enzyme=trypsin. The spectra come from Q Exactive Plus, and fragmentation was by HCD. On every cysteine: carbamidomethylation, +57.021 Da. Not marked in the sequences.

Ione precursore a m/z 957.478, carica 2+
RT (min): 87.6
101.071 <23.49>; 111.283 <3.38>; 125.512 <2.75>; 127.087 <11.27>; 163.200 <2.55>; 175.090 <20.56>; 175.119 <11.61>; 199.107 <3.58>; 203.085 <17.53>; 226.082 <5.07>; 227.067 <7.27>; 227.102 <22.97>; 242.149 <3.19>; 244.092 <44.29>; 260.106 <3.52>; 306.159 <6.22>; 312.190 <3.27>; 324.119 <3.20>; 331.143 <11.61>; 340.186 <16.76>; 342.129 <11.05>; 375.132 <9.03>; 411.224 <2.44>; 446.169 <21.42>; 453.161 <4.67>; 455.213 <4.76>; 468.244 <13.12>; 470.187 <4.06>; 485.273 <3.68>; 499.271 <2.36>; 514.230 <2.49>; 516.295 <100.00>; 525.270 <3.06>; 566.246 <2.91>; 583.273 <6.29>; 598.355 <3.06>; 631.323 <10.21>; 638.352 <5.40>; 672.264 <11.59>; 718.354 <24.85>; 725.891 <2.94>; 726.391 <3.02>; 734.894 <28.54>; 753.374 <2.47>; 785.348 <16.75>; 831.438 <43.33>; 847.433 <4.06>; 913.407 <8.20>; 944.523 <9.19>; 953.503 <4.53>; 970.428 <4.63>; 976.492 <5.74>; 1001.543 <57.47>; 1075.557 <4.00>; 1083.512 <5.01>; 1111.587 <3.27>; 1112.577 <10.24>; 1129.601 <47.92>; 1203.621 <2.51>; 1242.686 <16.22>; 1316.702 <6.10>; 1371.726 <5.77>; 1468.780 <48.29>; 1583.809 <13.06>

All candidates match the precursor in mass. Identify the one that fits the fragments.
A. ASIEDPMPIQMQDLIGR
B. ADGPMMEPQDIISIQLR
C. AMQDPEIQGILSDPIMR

Chosen: C (AMQDPEIQGILSDPIMR).

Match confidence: 0.99
Peak assignments:
mz,ion
101.071,imm. Q
175.090,a(2)
175.119,y(1)
199.107,internal-PE-CO
203.085,b(2)
227.102,internal-PE
242.149,internal-IQ
244.092,internal-QD
260.106,internal-MQ
306.159,y(2)
324.119,internal-DPE-H2O
331.143,b(3)
340.186,internal-PEI
342.129,internal-DPE
375.132,internal-MQD
446.169,b(4)
455.213,internal-DPEI
468.244,internal-PEIQ
470.187,internal-QDPE
499.271,y(4)-NH3
516.295,y(4)
525.270,internal-PEIQG
631.323,y(5)
638.352,internal-PEIQGI
672.264,b(6)
718.354,y(6)
725.891,y(13)-H2O^2
726.391,y(13)-H2O^2+i
734.894,y(13)^2
785.348,b(7)
831.438,y(7)
847.433,y(15)-H2O^2
913.407,b(8)
944.523,y(8)
970.428,b(9)
1001.543,y(9)
1083.512,b(10)
1111.587,y(10)-H2O
1112.577,y(10)-NH3
1129.601,y(10)
1242.686,y(11)
1371.726,y(12)
1468.780,y(13)
1583.809,y(14)